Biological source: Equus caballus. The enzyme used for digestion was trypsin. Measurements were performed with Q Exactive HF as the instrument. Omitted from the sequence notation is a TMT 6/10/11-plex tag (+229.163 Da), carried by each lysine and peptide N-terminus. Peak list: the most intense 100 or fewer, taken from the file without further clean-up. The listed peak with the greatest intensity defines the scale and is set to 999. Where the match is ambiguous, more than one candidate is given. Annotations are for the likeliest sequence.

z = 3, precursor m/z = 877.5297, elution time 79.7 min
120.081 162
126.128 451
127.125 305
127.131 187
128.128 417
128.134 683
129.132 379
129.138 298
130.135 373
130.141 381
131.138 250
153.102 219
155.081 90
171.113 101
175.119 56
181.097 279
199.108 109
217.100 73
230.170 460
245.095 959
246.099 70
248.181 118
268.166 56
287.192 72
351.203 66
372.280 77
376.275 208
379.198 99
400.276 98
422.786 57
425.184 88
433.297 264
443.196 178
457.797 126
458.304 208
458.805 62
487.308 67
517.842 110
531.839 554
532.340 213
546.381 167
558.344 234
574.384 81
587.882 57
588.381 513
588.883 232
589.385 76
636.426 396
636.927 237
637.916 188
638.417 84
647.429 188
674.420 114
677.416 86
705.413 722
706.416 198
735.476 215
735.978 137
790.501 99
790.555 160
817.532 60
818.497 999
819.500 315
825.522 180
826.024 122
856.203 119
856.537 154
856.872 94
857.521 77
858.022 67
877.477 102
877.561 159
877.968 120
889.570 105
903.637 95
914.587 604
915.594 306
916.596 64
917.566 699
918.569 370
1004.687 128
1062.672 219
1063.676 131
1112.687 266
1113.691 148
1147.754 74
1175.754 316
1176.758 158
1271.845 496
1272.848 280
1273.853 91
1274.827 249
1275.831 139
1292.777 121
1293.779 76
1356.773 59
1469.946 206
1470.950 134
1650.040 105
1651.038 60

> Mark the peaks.
mz,ion
376.275,y1 +K
790.555,y3 +GK
903.637,y4 +L
1004.687,y5 +T
1271.845,y8 +PGL
636.426,y8^2
1469.946,y10 +PT
735.476,y10^2
857.521,y12^2 +PM[+15.9949]
287.192,b1 +G
400.276,b2 +I
487.308,b3 +S
558.344,b4 +A
705.413,b5 +F
818.497,b6 +L
917.566,b7 +V
1650.040,y12-CH4SO
825.522,y12-CH4SO^2
372.280,a2
677.416,a5
790.501,a6
889.570,a7
856.203,prec-CH4SO^3
268.166,int(PGL)
443.196,int(PM[+15.9949]PT)
120.081,imm(F)
230.170,cleaved tag
126.128,reporter
127.125,reporter
127.131,reporter
128.128,reporter
128.134,reporter
129.132,reporter
129.138,reporter
130.135,reporter
130.141,reporter
131.138,reporter
636.927,y8^2 iso1
706.416,b5 iso1
735.978,y10^2 iso1
819.500,b6 iso1
826.024,y12-CH4SO^2 iso1
856.537,prec-CH4SO^3 iso1
856.872,prec-CH4SO^3 iso2
858.022,y12^2 iso1
918.569,b7 iso1
1272.848,y8 iso1
1273.853,y8 iso2
1470.950,y10 iso1
1651.038,y12-CH4SO iso1

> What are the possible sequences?
GISAFLVPM[+15.9949]PTPGLTLGKK
Confidence: almost certain, 99%

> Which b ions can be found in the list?
b1, b2, b3, b4, b5, b6 and b7.

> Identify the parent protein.
Short-chain specific acyl-CoA dehydrogenase, mitochondrial (ACADS, A0A3Q2H021), residues 209 to 227; it is shared, with other genes numbering 1.

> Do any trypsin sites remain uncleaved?
1 missed, following K18.